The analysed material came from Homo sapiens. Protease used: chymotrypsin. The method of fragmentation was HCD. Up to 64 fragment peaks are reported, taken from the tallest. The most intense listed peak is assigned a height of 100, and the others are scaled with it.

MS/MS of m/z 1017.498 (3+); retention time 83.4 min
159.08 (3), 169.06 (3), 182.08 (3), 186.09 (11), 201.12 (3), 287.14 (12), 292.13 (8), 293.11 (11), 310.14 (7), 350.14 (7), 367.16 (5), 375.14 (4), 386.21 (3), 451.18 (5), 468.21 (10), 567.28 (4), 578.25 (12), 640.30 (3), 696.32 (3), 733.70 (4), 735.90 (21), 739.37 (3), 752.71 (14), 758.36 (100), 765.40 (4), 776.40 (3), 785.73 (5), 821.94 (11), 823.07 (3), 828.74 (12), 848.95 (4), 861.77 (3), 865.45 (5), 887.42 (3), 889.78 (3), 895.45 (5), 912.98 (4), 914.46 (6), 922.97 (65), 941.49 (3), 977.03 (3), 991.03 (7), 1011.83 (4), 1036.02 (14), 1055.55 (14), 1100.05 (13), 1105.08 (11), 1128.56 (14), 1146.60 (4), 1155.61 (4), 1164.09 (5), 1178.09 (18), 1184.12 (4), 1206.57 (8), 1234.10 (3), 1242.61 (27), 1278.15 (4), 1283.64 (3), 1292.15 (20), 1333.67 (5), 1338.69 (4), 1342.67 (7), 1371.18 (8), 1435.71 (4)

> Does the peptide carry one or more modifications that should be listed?
Yes. The peptide carries the following: carbamidomethylation on C1.

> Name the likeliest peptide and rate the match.
C[Carbamidomethyl]VDPRHRQGPVNLLSDPEQGVEVTGQY
Chance of being right: 0.99

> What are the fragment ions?
922.97 (b16++) | 1242.61 (b22++) | 1292.15 (b23++) | 1178.09 (b21++) | 1128.56 (b20++) | 1036.02 (b18++) | 1100.05 (b19++) | 287.14 (int(TGQ)) | 293.11 (y2-NH3) | 186.09 (int(QG)) | 821.94 (b14++) | 468.21 (y4) | 292.13 (y2-H2O) | 1206.57 (y11) | 1371.18 (b25++) | 310.14 (y2) | 1342.67 (b24++) | 350.14 (y3-NH3) | 914.46 (b16-NH3++) | 1333.67 (b24-H2O++) | 451.18 (y4-NH3) | 367.16 (y3) | 865.45 (b15++) | 375.14 (b3) | 567.28 (y5) | 1011.83 (prec-NH3+++) | 1338.69 (y24++) | 765.40 (b13++) | 640.30 (int(PEQGVE)) | 386.21 (int(VTGQ)) | 182.08 (y1) | 201.12 (int(LS)) | 696.32 (y6) | 1234.10 (b22-NH3++) | 159.08 (int(TG)) | 1283.64 (b23-NH3++)

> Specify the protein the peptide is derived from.
Inter-alpha-trypsin inhibitor heavy chain H4 (ITIH4, Q14624), residues 747 to 773.

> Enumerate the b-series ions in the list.
b3, b13, b14, b15, b16, b18, b19, b20, b21, b22, b23, b24 and b25.

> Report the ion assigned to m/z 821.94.
m/z 821.94 is assigned as b14++, that is, the first 14 residues (CVDPRHRQGPVNLL), charge 2+.